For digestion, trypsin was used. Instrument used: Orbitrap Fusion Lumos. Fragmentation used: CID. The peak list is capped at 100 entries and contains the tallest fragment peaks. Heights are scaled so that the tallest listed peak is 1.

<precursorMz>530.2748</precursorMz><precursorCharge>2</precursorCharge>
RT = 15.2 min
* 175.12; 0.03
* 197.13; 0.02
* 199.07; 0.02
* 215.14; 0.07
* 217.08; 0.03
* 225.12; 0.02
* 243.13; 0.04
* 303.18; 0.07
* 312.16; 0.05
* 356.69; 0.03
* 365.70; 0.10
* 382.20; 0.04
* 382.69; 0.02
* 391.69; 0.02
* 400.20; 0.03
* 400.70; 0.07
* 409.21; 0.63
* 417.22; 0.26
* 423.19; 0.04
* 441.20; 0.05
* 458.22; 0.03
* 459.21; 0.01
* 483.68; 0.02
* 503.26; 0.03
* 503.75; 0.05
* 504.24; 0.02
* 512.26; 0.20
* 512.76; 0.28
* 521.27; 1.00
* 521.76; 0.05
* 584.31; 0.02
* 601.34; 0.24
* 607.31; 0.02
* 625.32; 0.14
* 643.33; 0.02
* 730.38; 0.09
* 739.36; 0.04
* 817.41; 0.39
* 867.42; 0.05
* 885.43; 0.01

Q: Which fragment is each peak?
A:
- y1, 175.12
- internal SE-H2O, 199.07
- a2, 215.14
- internal SE, 217.08
- b2-H2O, 225.12
- b2, 243.13
- y2, 303.18
- b3-H2O, 312.16
- y5-H2O(2+), 356.69
- y5(2+), 365.70
- y6-H2O(2+), 400.20
- y6-NH3(2+), 400.70
- y6(2+), 409.21
- y3, 417.22
- b4-H2O, 441.20
- b4, 459.21
- parent-H2O(2+), 521.27
- parent-NH3(2+), 521.76
- y4-NH3, 584.31
- y4, 601.34
- b5-H2O, 625.32
- b5, 643.33
- y5, 730.38
- b6-H2O, 739.36
- y6, 817.41
- b7-H2O, 867.42
- b7, 885.43

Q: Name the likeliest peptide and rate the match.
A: {"EISEK[Propionyl]NQR": "high, 90%"}